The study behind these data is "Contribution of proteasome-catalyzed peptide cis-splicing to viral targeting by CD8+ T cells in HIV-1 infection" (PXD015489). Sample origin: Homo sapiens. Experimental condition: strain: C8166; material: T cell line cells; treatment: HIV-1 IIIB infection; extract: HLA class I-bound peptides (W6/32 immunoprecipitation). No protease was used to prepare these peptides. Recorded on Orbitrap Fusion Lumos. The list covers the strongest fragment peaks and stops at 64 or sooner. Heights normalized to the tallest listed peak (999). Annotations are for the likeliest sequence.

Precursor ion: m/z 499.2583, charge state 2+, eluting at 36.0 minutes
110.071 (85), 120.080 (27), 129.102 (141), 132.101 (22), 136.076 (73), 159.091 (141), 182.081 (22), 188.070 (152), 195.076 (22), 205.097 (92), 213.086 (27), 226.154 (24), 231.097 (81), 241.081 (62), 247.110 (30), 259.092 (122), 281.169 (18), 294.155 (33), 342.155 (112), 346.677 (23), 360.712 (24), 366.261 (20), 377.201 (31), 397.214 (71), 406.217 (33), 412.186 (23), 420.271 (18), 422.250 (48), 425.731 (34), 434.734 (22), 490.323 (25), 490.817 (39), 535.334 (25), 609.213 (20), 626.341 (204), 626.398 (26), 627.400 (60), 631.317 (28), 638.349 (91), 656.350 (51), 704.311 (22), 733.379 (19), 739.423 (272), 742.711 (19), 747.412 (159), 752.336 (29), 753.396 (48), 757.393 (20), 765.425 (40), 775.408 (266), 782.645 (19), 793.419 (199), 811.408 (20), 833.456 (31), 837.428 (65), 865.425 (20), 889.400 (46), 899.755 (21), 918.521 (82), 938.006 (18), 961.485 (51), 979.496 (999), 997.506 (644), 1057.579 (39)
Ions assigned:
110.071	immonium H
159.091	immonium W
205.097	y(1)
231.097	a(2)
241.081	b(2)-H2O
259.092	b(2)
294.155	int. GVH
342.155	y(2)
397.214	b(7)²⁺
422.250	int. KGVH
425.731	y(7)-H2O²⁺
434.734	y(7)²⁺
626.341	y(5)
638.349	b(6)-H2O
739.423	y(6)
765.425	a(7)
775.408	b(7)-H2O
793.419	b(7)
997.506	parent
Possible identities:
#1 EEIKGVHW: 0.99
Molecular formula: C46H68N12O13; Error: -0.8 ppm; Bond coverage: 5 of 7; Observed mass: 996.502 Da; Stretches of unproven order: K4-V6